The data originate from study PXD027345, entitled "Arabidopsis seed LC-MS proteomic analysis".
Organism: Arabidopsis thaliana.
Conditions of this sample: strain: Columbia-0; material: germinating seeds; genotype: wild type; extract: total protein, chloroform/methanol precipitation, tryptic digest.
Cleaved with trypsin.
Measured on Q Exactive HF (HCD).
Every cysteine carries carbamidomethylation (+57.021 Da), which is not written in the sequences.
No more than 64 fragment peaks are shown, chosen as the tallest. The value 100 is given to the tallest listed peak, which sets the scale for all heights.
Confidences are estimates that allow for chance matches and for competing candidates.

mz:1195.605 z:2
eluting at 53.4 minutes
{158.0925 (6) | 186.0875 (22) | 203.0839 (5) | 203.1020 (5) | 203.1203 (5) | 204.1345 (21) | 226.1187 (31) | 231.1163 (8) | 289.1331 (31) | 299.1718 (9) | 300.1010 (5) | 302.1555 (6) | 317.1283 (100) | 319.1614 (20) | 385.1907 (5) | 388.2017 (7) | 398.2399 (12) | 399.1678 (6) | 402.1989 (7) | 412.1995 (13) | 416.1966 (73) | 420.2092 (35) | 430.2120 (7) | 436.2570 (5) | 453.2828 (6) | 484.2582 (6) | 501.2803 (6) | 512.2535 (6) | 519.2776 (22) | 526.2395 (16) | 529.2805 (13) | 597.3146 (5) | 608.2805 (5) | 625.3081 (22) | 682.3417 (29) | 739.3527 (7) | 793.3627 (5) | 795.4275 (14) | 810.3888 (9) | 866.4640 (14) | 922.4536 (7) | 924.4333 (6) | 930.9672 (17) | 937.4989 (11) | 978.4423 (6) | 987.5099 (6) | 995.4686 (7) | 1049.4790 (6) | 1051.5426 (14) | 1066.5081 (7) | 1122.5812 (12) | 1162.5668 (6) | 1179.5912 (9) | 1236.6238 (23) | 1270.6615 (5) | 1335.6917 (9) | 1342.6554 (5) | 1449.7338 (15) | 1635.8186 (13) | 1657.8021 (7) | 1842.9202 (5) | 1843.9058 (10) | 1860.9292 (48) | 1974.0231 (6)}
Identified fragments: a2 (158.0925), b2 (186.0875), int(AM) (203.0839), int(MV-CO) (203.1203), y2 (204.1345), int(PQ) (226.1187), int(MV) (231.1163), a3 (289.1331), b3-NH3 (300.1010), int(AMV) (302.1555), b3 (317.1283), y3 (319.1614), a4 (388.2017), b4-NH3 (399.1678), y4-H2O (402.1989), int(PQW) (412.1995), b4 (416.1966), y4 (420.2092), b5-NH3 (512.2535), y5 (519.2776), int(PQWN) (526.2395), b5 (529.2805), int(PQWNV) (625.3081), y6 (682.3417), int(PQWNVN) (739.3527), y7 (795.4275), y8 (866.4640), b8-H2O (922.4536), y17^2+ (930.9672), y9 (937.4989), y18^2+ (987.5099), y10 (1051.5426), y11 (1122.5812), y12 (1236.6238), y13 (1335.6917), y14 (1449.7338), y15 (1635.8186), y17-H2O (1842.9202), y17-NH3 (1843.9058), y17 (1860.9292), y18 (1974.0231)
Sequence: NAMVLPQWNVNANAALYVTN(+0.98)GK via the M+1 peak
Est. probability: 90%
Share of listed intensity explained: 83% | Cleavages seen: 18 of 21 | Protein's organism: Arabidopsis thaliana | Residues the ladder does not order: N1-A2, P6-Q7, G21-K22